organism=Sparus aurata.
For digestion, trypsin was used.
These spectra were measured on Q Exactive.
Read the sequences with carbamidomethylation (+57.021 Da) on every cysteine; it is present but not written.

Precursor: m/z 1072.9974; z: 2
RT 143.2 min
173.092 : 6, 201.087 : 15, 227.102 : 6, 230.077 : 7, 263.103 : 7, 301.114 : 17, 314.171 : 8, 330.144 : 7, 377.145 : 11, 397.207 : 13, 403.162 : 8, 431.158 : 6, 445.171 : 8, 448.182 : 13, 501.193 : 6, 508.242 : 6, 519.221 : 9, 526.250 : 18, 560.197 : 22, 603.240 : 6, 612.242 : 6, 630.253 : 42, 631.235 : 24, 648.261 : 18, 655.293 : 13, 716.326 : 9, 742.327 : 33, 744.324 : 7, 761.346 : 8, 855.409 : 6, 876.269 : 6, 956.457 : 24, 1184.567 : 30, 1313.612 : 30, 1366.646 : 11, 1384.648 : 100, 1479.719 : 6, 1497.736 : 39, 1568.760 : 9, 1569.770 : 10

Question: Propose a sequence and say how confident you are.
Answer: EAFDNAIAELDTLSEESYK
Reliability: very high, 99%

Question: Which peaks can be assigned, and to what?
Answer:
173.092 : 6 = a2, 201.087 : 15 = b2, 227.102 : 6 = unassigned, 230.077 : 7 = int DN, 263.103 : 7 = int FD, 301.114 : 17 = int DNA, 314.171 : 8 = int IAE, 330.144 : 7 = b3-H2O, 377.145 : 11 = int FDN, 397.207 : 13 = y3, 403.162 : 8 = unassigned, 431.158 : 6 = unassigned, 445.171 : 8 = b4-H2O, 448.182 : 13 = int AFDN, 501.193 : 6 = unassigned, 508.242 : 6 = y4-H2O, 519.221 : 9 = unassigned, 526.250 : 18 = y4, 560.197 : 22 = b5-NH3, 603.240 : 6 = unassigned, 612.242 : 6 = unassigned, 630.253 : 42 = b6-H2O, 631.235 : 24 = b6-NH3, 648.261 : 18 = b6, 655.293 : 13 = y5, 716.326 : 9 = unassigned, 742.327 : 33 = y6, 744.324 : 7 = b7-NH3, 761.346 : 8 = b7, 855.409 : 6 = y7, 876.269 : 6 = unassigned, 956.457 : 24 = y8, 1184.567 : 30 = y10, 1313.612 : 30 = y11, 1366.646 : 11 = y12-H2O, 1384.648 : 100 = y12, 1479.719 : 6 = y13-H2O, 1497.736 : 39 = y13, 1568.760 : 9 = y14, 1569.770 : 10 = y14 M+1

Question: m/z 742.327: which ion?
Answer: The peak at m/z 742.327 is the ion y6, which here means the last 6 residues (SEESYK), charge 1+.

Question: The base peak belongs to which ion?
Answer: Identity of m/z 1384.648: y12 - the last 12 residues (AELDTLSEESYK), charge 1+.

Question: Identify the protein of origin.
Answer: 14-3-3 protein epsilon (LOC115593449, A0A671W001), residues 198 to 216.

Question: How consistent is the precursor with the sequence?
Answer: Calculation gives m/z 1072.9971, hence an error of +0.2 ppm.